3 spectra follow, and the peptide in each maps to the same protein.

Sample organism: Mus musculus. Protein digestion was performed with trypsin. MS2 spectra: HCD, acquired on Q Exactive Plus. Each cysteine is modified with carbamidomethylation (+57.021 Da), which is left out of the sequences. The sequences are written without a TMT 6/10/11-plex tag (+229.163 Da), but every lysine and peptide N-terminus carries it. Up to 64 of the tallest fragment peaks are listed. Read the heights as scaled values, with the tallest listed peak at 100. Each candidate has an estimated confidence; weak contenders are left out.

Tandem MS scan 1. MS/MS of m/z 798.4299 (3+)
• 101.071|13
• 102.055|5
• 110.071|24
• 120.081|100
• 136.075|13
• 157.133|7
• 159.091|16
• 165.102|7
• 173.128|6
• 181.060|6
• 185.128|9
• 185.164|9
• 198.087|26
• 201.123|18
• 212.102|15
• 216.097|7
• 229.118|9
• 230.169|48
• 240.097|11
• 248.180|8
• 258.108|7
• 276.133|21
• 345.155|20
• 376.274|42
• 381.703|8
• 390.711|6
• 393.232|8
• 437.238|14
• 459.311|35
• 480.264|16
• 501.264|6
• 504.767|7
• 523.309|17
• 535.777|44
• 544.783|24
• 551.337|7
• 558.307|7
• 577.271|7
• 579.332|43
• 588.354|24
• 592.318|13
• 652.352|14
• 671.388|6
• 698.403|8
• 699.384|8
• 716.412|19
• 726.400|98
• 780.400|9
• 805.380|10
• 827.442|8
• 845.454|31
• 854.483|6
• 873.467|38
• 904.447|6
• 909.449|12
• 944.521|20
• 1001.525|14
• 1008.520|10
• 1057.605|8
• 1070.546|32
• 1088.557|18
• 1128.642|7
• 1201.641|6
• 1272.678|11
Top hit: YSVFFQSLAIVEQEM(+15.99)K - very strong
Fragment annotation: {"y1 +K": 376.274, "y2 +M(+15.99)": 523.309, "y3 +E": 652.352, "y4 2+ +Q": 390.711, "y5 +E": 909.449, "y6 +V": 1008.520, "y6 2+": 504.767, "b1 +Y": 393.232, "b2 +S": 480.264, "b3 +V": 579.332, "b4 +F": 726.400, "b5 +F": 873.467, "b6 +Q": 1001.525, "b7 +S": 1088.557, "b8 +L": 1201.641, "b9 +A": 1272.678, "y2-CH4SO": 459.311, "y3-CH4SO": 588.354, "y4-CH4SO": 716.412, "y4-H2O 2+": 381.703, "y5-CH4SO": 845.454, "y6-CH4SO": 944.521, "y7-CH4SO": 1057.605, "y8-CH4SO": 1128.642, "b7-H2O": 1070.546, "a3": 551.337, "a4": 698.403, "internal LA-CO": 157.133, "internal SL-CO": 173.128, "internal LA": 185.128, "internal QS-H2O": 198.087, "internal SL": 201.123, "internal QS": 216.097, "internal VE": 229.118, "internal EQ-H2O": 240.097, "internal EQ": 258.108, "internal FQ": 276.133, "immonium Q": 101.071, "immonium E": 102.055, "immonium F": 120.081, "immonium Y": 136.075, "cleaved tag": 230.169}

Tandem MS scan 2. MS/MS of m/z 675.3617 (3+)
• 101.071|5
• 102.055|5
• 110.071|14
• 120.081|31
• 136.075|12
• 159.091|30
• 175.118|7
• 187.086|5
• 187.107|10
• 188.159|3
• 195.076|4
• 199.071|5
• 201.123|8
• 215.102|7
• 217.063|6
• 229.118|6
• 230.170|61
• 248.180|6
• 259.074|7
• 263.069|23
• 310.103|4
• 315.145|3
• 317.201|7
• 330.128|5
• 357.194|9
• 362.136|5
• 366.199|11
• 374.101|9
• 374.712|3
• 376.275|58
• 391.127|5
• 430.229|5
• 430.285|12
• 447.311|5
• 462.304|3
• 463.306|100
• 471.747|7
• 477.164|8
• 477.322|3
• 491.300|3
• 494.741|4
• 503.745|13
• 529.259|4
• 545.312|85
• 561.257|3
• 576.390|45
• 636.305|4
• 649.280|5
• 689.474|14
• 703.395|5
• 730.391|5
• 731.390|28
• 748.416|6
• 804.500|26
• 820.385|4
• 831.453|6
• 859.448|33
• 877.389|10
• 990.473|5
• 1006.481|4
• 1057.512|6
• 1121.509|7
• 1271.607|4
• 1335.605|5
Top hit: SLDWQM(+15.99)DVDLLSK - very strong
Fragment annotation: {"y1 +K": 376.275, "y2 +S": 463.306, "y3 +L": 576.390, "y4 +L": 689.474, "y5 +D": 804.500, "b1 +S": 317.201, "b2 +L": 430.285, "b3 +D": 545.312, "b4 +W": 731.390, "b5 +Q": 859.448, "b6 +M(+15.99)": 1006.481, "b7 +D": 1121.509, "b9 +VD": 1335.605, "b7-CH4SO": 1057.512, "b9-CH4SO": 1271.607, "a4": 703.395, "a5": 831.453, "internal DV-CO": 187.107, "internal LS": 201.123, "internal DV": 215.102, "internal LD": 229.118, "internal M(+15.99)D": 263.069, "internal WQ": 315.145, "internal DVD": 330.128, "internal M(+15.99)DV": 362.136, "internal QM(+15.99)D": 391.127, "internal M(+15.99)DVD": 477.164, "immonium Q": 101.071, "immonium W": 159.091, "cleaved tag": 230.170}

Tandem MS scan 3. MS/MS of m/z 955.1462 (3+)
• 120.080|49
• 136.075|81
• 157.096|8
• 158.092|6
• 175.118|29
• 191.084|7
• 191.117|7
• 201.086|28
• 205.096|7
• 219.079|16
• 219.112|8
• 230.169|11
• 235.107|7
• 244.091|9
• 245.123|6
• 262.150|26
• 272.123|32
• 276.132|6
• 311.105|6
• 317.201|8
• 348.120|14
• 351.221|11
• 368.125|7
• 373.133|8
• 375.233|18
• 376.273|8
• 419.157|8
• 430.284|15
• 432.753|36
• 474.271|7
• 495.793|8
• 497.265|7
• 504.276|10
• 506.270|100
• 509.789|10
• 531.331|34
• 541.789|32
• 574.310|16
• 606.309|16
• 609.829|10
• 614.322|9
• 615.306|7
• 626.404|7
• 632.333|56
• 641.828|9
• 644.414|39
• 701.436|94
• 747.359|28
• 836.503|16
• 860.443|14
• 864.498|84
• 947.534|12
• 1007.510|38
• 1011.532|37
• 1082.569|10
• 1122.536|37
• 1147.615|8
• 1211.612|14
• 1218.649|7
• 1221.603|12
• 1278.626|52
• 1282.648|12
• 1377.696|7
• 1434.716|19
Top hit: SLTLGYM(+15.99)AEAFGVGVDFIDQELSR - very strong
Fragment annotation: {"y1 +R": 175.118, "y2 +S": 262.150, "y3 +L": 375.233, "y4 +E": 504.276, "y5 +Q": 632.333, "y6 +D": 747.359, "y7 +I": 860.443, "y8 +F": 1007.510, "y9 +D": 1122.536, "y10 +V": 1221.603, "y11 +G": 1278.626, "y12 +V": 1377.696, "y13 +G": 1434.716, "b1 +S": 317.201, "b2 +L": 430.284, "b3 +T": 531.331, "b4 +L": 644.414, "b5 +G": 701.436, "b6 +Y": 864.498, "b7 +M(+15.99)": 1011.532, "b8 +A": 1082.569, "b9 +E": 1211.612, "b10 +A": 1282.648, "y1-NH3": 158.092, "y2-NH3": 245.123, "y5-H2O": 614.322, "y5-NH3": 615.306, "b4-H2O": 626.404, "b7-CH4SO": 947.534, "b9-CH4SO": 1147.615, "b10-CH4SO": 1218.649, "a6": 836.503, "internal GV": 157.096, "internal M(+15.99)A-CO": 191.084, "internal AF-CO": 191.117, "internal AE": 201.086, "internal FG": 205.096, "internal M(+15.99)A": 219.079, "internal AF": 219.112, "internal DQ": 244.091, "internal AEA": 272.123, "internal AFG": 276.132, "internal YM(+15.99)": 311.105, "internal M(+15.99)AE": 348.120, "internal GYM(+15.99)": 368.125, "internal DQE": 373.133, "internal M(+15.99)AEA": 419.157, "immonium F": 120.080, "immonium Y": 136.075, "cleaved tag": 230.169}

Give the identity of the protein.
26S proteasome non-ATPase regulatory subunit 6 (Psmd6, Q99JI4).

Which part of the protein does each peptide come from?
SLDWQMDVDLLSK (60-72), YSVFFQSLAIVEQEMK (268-283), SLTLGYMAEAFGVGVDFIDQELSR (313-336).

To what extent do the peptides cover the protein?
In residues: 53 of 389, or 14%.